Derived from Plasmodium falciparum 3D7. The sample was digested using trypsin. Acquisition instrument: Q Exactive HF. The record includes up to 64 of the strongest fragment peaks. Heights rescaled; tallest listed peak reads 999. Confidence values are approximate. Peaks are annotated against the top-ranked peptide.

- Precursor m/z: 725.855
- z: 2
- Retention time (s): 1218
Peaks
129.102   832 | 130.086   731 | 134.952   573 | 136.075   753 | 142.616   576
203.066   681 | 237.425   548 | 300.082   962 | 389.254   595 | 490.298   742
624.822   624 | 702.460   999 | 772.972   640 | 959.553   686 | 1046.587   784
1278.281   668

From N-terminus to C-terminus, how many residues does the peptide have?
Length: 13 residues.

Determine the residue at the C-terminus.
Lysine (K).

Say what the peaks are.
389.254 y3 +NKK; 490.298 y4 +T; 702.460 y6 +VL; 959.553 y8 +EQ; 1046.587 y9 +S; 624.822 y11^2 +DS; 203.066 b2 +DS; 129.102 y1-H2O; 130.086 y1-NH3; 300.082 b3-H2O

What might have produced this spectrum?
DSDSSEQVLTNKK, 99%

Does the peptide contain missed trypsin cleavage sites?
No cut occurred after K12, so the count is 1.

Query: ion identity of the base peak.
The ion y6 accounts for m/z 702.460: the last 6 residues (VLTNKK), charge 1+.

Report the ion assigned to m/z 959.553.
It is y8 at m/z 959.553: the last 8 residues (EQVLTNKK), charge 1+.

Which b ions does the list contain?
b2.